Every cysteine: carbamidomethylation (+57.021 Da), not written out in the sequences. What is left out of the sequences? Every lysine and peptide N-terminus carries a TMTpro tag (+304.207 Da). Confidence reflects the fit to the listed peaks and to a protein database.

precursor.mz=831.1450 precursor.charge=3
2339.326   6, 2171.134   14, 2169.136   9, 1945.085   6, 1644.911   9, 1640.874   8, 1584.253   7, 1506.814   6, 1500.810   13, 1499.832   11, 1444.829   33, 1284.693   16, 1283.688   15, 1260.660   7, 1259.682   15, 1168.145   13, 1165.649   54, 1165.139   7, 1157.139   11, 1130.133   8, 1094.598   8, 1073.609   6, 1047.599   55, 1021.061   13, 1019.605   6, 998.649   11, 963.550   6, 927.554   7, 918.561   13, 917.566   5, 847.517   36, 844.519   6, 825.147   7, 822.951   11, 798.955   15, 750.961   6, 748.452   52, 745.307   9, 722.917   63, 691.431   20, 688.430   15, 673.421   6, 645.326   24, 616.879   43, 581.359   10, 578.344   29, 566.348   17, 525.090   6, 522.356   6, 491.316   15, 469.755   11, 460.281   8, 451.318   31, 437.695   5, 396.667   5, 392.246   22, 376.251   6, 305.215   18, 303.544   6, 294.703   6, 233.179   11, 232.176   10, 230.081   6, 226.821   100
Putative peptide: SVSLGVAQ(deam)PDAYKDK
Match confidence: high, 99%
Bond coverage: 13 of 14
Peak assignments: 722.92 (y_7++), 1047.60 (b_8), 748.45 (b_5), 616.88 (y_5++), 847.52 (b_6), 1444.83 (y_7), 451.32 (y_1), 578.34 (b_3), 392.25 (b_1), 691.43 (b_4), 305.22 (tag ion), 566.35 (y_2), 491.32 (b_2), 1259.68 (b_10), 918.56 (b_7), 1021.06 (b_14++), 822.95 (y_9++), 998.65 (y_3), 581.36 (y_4++), 1644.91 (y_9), 825.15 (precursor-H2O+++), 1019.61 (a_8), 963.55 (b_13++), 673.42 (b_4-H2O)

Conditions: Proteolysis was carried out with trypsin. For these measurements the instrument was Orbitrap Fusion Lumos.